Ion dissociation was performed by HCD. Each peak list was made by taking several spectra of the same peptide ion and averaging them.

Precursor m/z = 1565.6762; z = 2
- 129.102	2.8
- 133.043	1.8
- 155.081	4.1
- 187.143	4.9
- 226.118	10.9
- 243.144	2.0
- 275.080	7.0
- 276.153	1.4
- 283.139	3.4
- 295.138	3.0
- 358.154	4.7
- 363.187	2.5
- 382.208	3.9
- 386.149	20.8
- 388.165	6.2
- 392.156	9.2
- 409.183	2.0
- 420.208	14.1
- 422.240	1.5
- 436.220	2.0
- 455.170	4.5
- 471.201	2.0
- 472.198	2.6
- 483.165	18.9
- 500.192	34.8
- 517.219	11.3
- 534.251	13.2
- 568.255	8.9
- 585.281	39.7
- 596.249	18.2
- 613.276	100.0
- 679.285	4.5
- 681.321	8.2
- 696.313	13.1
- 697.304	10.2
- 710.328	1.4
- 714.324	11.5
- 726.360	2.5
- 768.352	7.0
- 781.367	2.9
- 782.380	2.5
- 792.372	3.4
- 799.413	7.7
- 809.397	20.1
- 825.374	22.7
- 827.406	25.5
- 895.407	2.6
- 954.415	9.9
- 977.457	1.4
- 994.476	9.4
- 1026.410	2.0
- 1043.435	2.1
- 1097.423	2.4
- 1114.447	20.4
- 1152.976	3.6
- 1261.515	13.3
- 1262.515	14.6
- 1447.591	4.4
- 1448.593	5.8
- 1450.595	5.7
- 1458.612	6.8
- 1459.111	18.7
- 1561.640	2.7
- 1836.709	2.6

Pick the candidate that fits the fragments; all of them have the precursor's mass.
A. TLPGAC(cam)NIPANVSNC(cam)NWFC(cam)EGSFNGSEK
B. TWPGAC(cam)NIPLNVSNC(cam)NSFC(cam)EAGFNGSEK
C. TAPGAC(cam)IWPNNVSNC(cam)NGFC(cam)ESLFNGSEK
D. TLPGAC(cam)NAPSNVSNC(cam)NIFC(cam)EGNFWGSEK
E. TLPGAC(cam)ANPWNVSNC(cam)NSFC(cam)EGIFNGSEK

Answer: A
Matched b and y ions by option: 15 for A, 6 for B, 6 for C, 5 for D and 6 for E.

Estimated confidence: 0.99
Assignments:
| m/z | ion |
|---|---|
| 129.102 | y1-H2O |
| 133.043 | imm C(cam) |
| 187.143 | a2 |
| 226.118 | int. PGA |
| 276.153 | y2 |
| 283.139 | int. PAN |
| 363.187 | y3 |
| 382.208 | int. PANV |
| 386.149 | int. PGAC(cam) |
| 388.165 | int. C(cam)NI |
| 420.208 | y4 |
| 422.240 | b5-H2O |
| 500.192 | int. PGAC(cam)N |
| 517.219 | y5-NH3 |
| 534.251 | y5 |
| 613.276 | int. PGAC(cam)NI |
| 681.321 | y6 |
| 696.313 | b7-H2O |
| 697.304 | b7-NH3 |
| 714.324 | b7 |
| 768.352 | y7 |
| 799.413 | a8 |
| 809.397 | b8-H2O |
| 825.374 | y8 |
| 827.406 | b8 |
| 954.415 | y9 |
| 1097.423 | y10-NH3 |
| 1114.447 | y10 |
| 1261.515 | y11 |
| 1262.515 | y11 13C |
| 1447.591 | y12 |
| 1448.593 | y12 13C |
| 1458.612 | y26^2 |
| 1459.111 | y26^2 13C |
| 1561.640 | y13 |